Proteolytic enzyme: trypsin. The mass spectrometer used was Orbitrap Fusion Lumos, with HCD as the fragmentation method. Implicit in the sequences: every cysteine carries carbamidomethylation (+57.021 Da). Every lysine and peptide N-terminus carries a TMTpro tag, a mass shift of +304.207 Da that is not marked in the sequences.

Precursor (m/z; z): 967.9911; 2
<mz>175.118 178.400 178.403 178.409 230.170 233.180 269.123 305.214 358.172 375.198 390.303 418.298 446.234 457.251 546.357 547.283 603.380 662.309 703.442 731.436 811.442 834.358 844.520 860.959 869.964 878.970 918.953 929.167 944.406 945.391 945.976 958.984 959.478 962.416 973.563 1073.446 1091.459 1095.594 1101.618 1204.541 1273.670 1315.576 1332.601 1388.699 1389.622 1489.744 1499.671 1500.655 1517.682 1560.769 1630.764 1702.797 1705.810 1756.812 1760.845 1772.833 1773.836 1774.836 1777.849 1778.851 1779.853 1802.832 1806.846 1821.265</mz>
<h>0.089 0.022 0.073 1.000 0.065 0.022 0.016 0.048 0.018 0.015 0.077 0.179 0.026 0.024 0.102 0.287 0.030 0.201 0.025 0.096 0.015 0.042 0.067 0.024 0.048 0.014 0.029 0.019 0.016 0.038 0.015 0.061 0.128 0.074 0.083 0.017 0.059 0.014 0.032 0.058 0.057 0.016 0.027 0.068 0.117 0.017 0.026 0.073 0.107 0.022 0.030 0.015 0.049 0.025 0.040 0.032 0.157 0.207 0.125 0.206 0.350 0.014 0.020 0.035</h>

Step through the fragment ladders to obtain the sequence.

With m/z 967.9911 and charge 2+, the precursor has a neutral mass of 1933.968 Da.

y-ion ladder, read starting at the C-terminus, from H2O plus a proton (19.018):
y1 175.118: +156.100 = R
y3 375.198: +200.080 = possibly A + E (order not shown)
y4 446.234: +71.036 = A
y5 547.283: +101.049 = T
y6 662.309: +115.026 = D
y8 834.358: +172.049 = possibly D + G (order not shown)
y9 962.416: +128.058 = Q
y10 1091.459: +129.043 = E
y11 1204.541: +113.082 = L/I
y12 1332.601: +128.060 = Q
y13 1389.622: +57.021 = G
y14 1517.682: +128.060 = Q
Gap from the last y ion to MH+: 417.29 = L/I with the terminal +304.21

Starting from a proton (1.007), the b series reads from the N-terminus:
b1 418.298: +417.291 = L/I with the terminal +304.21
b2 546.357: +128.059 = Q
b3 603.380: +57.023 = G
b4 731.436: +128.056 = Q
b5 844.520: +113.084 = L/I
b6 973.563: +129.043 = E
b7 1101.618: +128.055 = Q
b9 1273.670: +172.052 = possibly D + G (order not shown)
b10 1388.699: +115.029 = D
b11 1489.744: +101.045 = T
b12 1560.769: +71.025 = A
b14 1760.845: +200.076 = possibly A + E (order not shown)
Interval from the last b ion to the full peptide (MH+ less H2O): 156.12 = R

These singly charged ions give only part of the sequence: LQGQLEQ[gap 172.052]DTA[gap 200.076]R. Mass does not tell L from I, so L stands for either.

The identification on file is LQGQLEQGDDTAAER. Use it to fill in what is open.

Gap 172.052 -> GD (172.048)
Gap 200.076 -> AE (200.080)
Calculated mass 1933.967 Da; observed 1933.968 Da.

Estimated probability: 99%
Annotated peaks: y1 at 175.118; y3 at 375.198; y4 at 446.234; y5 at 547.283; y6 at 662.309; y8 at 834.358; y9 at 962.416; y10 at 1091.459; y11 at 1204.541; y12 at 1332.601; y13 at 1389.622; y14 at 1517.682; b1 at 418.298; b2 at 546.357; b3 at 603.380; b4 at 731.436; b5 at 844.520; b6 at 973.563; b7 at 1101.618; b9 at 1273.670; b10 at 1388.699; b11 at 1489.744; b12 at 1560.769; b14 at 1760.845; y3-NH3 at 358.172; y9-H2O at 944.406; y9-NH3 at 945.391; y10-H2O at 1073.446; y12-NH3 at 1315.576; y14-H2O at 1499.671; y14-NH3 at 1500.655; a1 at 390.303; a4 at 703.442; p-H2O^2 at 958.984; p-NH3^2 at 959.478; tag ion at 305.214